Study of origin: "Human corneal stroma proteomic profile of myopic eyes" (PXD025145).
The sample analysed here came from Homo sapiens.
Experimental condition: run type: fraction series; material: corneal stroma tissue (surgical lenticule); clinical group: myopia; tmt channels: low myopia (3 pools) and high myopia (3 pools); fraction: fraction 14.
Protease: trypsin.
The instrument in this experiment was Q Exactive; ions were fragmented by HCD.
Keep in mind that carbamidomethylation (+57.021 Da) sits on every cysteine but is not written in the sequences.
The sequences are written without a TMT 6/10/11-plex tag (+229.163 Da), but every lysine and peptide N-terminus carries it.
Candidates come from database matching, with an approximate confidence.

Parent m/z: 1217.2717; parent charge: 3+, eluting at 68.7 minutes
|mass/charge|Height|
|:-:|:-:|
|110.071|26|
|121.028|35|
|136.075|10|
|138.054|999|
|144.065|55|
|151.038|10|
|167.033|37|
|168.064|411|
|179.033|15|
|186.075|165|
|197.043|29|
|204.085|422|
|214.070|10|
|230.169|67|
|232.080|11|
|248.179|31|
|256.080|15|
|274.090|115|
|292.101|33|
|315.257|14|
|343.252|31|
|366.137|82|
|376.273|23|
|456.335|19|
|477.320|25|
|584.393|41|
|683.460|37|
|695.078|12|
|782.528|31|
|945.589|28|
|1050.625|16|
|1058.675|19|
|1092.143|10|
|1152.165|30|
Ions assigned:
y1	376.273
y2	477.320
b1	343.252
b2	456.335
b3	584.393
b4	683.460
b5	782.528
b6	945.589
b7	1058.675
a1	315.257
oxonium HexNAc fragment	138.054
oxonium HexNAc fragment	144.065
oxonium HexNAc-2H2O	168.064
oxonium HexNAc-H2O	186.075
oxonium HexNAc	204.085
oxonium NeuAc-H2O	274.090
oxonium NeuAc	292.101
oxonium HexHexNAc	366.137
Y0^2	1050.625
Y1^2	1152.165
Imm-H	110.071
Imm-Y	136.075
cleaved tag	230.169
Plausible peptides:
1. LLQVVYLHSNN[Glycan:HexNAc3Hex4NeuAc1]ITK isolated at M+1 (strong, 90%)
Matched intensity: 93% | Bond coverage: 9 of 13 | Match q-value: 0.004 | From protein: Biglycan (BGN, P21810) | Protein positions: 301-314 | Protein's organism: Homo sapiens | Neutral mass: 3648.793 Da (M+1 peak)